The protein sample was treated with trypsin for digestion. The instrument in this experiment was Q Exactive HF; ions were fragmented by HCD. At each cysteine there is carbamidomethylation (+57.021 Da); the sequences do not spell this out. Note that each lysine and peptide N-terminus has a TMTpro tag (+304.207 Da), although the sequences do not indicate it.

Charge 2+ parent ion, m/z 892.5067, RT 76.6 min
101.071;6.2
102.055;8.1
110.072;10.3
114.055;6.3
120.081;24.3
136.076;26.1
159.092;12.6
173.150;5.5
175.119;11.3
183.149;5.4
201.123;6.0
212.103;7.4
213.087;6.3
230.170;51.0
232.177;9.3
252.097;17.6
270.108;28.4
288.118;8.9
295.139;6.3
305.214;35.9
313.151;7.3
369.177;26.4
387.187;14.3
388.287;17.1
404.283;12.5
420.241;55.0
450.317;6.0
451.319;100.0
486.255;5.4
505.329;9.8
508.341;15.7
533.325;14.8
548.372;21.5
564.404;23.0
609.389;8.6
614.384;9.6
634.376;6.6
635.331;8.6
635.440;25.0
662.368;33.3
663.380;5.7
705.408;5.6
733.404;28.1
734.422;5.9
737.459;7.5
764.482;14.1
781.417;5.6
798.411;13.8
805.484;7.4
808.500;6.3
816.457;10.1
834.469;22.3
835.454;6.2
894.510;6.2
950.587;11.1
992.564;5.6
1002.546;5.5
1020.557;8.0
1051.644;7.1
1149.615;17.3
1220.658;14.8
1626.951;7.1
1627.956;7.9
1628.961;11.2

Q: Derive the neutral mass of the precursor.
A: The value is 1782.999 Da, the product of (m/z − 1.00728) and 2.

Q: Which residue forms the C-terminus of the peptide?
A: Residue: lysine (K).

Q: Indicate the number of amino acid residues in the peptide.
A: Its length is 10 residues.

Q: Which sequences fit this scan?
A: DIEATWEALK (0.99)

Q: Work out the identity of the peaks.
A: immonium E = 102.055, immonium W = 159.092, intact tag = 305.214, b1 = 420.241, y1 = 451.319, a2 = 505.329, b2 = 533.325, y2 = 564.404, a3 = 634.376, y3 = 635.440, b3 = 662.368, a4 = 705.408, b4 = 733.404, y4 = 764.482

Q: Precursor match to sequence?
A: The mass error is -1.4 ppm, as the calculated m/z is 892.5079.

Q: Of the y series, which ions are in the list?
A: y1, y2, y3 and y4.

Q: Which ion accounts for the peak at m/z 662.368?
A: You are looking at b3 at m/z 662.368, which corresponds to the first 3 residues (DIE), charge 1+.

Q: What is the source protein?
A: Methylthioalkylmalate synthase 1, chloroplastic (MAM1, Q9FG67), residues 169 to 178; number of other genes with the same peptide: 8.